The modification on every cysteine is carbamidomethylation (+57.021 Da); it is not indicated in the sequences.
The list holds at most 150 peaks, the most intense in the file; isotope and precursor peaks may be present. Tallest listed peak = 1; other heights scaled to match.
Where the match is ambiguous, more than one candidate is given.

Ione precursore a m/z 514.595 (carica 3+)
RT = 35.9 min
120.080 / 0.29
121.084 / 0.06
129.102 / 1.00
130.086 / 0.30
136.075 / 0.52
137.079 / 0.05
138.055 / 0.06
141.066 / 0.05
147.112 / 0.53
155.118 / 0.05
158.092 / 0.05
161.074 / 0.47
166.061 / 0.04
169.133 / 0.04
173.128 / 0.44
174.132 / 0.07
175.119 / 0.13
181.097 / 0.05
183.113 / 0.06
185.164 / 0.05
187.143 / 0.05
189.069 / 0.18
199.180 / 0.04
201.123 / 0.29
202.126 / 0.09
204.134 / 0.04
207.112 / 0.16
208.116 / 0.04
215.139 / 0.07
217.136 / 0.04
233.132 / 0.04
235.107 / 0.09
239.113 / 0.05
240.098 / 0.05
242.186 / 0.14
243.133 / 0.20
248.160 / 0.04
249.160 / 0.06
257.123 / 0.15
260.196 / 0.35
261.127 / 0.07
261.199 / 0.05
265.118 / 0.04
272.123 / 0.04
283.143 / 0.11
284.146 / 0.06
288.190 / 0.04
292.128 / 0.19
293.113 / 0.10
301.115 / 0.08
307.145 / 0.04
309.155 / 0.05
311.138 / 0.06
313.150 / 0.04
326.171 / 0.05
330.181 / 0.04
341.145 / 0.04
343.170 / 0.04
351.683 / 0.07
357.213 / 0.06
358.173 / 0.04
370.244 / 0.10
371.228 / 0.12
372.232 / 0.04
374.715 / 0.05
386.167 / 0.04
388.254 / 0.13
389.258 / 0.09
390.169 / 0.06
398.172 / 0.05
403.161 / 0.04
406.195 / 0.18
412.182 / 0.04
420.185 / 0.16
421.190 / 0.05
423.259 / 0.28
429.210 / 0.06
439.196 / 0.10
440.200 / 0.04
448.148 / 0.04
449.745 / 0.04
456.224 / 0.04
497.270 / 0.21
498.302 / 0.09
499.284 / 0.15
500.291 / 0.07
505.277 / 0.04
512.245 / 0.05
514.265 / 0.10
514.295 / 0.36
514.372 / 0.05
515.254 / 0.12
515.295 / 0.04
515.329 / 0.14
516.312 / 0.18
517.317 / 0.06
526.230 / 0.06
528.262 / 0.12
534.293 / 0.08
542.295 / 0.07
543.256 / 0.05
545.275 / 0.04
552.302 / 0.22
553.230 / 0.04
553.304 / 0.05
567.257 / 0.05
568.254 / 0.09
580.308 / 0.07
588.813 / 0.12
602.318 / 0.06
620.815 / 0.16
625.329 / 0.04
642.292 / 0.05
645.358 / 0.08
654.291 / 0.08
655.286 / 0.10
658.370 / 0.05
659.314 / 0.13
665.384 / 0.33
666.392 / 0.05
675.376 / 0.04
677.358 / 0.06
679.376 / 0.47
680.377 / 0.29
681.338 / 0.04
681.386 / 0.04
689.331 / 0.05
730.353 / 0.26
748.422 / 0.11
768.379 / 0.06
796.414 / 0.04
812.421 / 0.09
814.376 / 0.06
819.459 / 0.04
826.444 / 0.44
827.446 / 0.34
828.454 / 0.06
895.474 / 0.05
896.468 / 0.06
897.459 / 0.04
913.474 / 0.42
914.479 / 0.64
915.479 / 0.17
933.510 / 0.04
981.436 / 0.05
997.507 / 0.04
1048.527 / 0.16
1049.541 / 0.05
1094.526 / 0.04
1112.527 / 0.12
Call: GMLKDNAM(+15.99)LEYLK
Conf.: 99%
Chemical formula: C67H112N16O21S2 | Bonds covered: 11 of 12 | Protein's organism: Homo sapiens | Measured neutral mass: 1540.763 Da | Stretches of unproven order: G1-M2
Interpreted peaks: 129.102 y1-H2O, 130.086 y1-NH3, 136.075 imm(Y), 137.079 imm(Y) M+1, 147.112 y1, 161.074 a2, 189.069 b2, 207.112 b4-NH3²⁺, 242.186 y2-H2O, 260.196 y2, 261.199 y2 M+1, 301.115 int DNA, 357.213 int LKD, 358.173 int KDN, 390.169 int M(+15.99)LE, 406.195 int LEY, 423.259 y3, 429.210 int KDNA, 439.196 b8²⁺, 448.148 int DNAM(+15.99), 534.293 y4-H2O, 545.275 b5, 552.302 y4, 553.230 int M(+15.99)LEY, 553.304 y4 M+1, 588.813 y10-CH4SO²⁺, 620.815 y10²⁺, 642.292 b6-NH3, 645.358 y11-CH4SO²⁺, 659.314 b6, 665.384 y5, 666.392 y5 M+1, 677.358 y11²⁺, 689.331 b12-H2O²⁺, 730.353 b7, 748.422 y6-CH4SO, 812.421 y6, 819.459 y7-CH4SO, 997.507 y8, 1048.527 y9-CH4SO, 1094.526 y9-H2O, 1112.527 y9

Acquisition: Sampled organism(s): Homo sapiens. Conditions of this sample: clinical group: histologically normal; time: fetal; material: heart; extract: basic reversed-phase peptide fractionation; method: basic reversed-phase fractionation, LTQ Orbitrap Elite; fraction: 13. Cleaved with trypsin. The method of fragmentation was HCD.